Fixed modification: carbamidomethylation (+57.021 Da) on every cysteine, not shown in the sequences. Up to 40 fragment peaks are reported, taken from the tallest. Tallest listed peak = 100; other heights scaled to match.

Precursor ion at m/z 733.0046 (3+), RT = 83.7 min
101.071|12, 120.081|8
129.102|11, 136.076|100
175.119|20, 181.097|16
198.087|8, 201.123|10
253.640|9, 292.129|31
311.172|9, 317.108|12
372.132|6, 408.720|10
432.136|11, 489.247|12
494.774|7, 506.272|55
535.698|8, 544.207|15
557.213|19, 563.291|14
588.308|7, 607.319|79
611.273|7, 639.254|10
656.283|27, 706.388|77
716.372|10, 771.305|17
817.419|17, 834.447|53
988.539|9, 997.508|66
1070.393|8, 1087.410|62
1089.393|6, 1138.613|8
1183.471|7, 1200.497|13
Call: CPNGQVDSNDIYQVTPAYR
Probability: 0.99
Competing matches: none
Mods: only the fixed ones; Error: +0.6 ppm; Share of listed intensity explained: 84%; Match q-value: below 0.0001; From protein: Tubulointerstitial nephritis antigen-like (Tinagl1, Q99JR5); Observed mass: 2195.992 Da; Order not fixed by the main ion series: C1-N3, G4-Q5, S8-D10, P16-Y18
Fragment annotation:
101.071|12 (immonium Q), 120.081|8 (none)
129.102|11 (none), 136.076|100 (immonium Y)
175.119|20 (y1+), 181.097|16 (none)
198.087|8 (none), 201.123|10 (internal-VT)
253.640|9 (y4++), 292.129|31 (internal-YQ)
311.172|9 (none), 317.108|12 (internal-DSN)
372.132|6 (b3+), 408.720|10 (y7-H2O++)
432.136|11 (internal-DSND), 489.247|12 (y4-NH3+)
494.774|7 (none), 506.272|55 (y4+)
535.698|8 (none), 544.207|15 (none)
557.213|19 (b5+), 563.291|14 (none)
588.308|7 (none), 607.319|79 (y5+)
611.273|7 (none), 639.254|10 (b6-NH3+)
656.283|27 (b6+), 706.388|77 (y6+)
716.372|10 (none), 771.305|17 (b7+)
817.419|17 (y7-NH3+), 834.447|53 (y7+)
988.539|9 (none), 997.508|66 (y8+)
1070.393|8 (b10-NH3+), 1087.410|62 (b10+)
1089.393|6 (none), 1138.613|8 (none)
1183.471|7 (b11-NH3+), 1200.497|13 (b11+)

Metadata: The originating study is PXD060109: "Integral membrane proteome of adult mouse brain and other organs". The origin of the sample is Mus musculus. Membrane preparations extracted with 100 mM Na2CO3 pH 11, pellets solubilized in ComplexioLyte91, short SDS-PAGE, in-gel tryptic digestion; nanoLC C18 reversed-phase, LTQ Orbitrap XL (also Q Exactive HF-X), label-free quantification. Recorded for this sample: genotype: wild type; material: bladder; extract: integral membrane fraction (carbonate-extracted); time: adult. The proteins had been digested by trypsin.